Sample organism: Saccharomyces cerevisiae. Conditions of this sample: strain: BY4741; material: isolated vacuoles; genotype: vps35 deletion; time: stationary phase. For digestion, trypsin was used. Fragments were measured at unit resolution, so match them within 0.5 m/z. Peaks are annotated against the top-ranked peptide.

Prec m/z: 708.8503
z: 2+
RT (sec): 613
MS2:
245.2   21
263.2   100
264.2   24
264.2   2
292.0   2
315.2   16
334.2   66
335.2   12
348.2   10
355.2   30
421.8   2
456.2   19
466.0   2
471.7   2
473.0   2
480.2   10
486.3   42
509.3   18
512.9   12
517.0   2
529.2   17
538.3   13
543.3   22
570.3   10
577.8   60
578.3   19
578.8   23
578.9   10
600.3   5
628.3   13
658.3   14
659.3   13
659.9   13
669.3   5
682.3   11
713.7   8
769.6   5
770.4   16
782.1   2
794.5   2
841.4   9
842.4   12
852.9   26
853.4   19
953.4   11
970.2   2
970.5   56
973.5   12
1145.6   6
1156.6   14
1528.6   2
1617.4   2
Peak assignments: b2+ = 263.2 | b3+ = 334.2 | y10++ = 577.8 | y8+ = 970.5 | b2-H2O+ = 245.2 | y4+ = 509.3 | y3+ = 315.2 | y6+ = 770.4 | y8-NH3+ = 953.4 | y7+ = 841.4 | a10+ = 1145.6 | y5+ = 669.3
Proposed peptides:
- VYAIEATC(+57.02)H(+57.02)APK, 85%
- anything else, 15%
Modifications: carbamidomethylation on C8 and carbamidomethylation on H9
Elemental formula: C62H97N17O19S
Calculated monoisotopic mass: 1415.6867 Da
Precursor error: -0.5 ppm
Explained intensity: 45%
Bonds covered: 8 of 11
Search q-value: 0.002
Observed mass: 1415.686 Da
Order not shown by the fragments: V1-Y2, A10-K12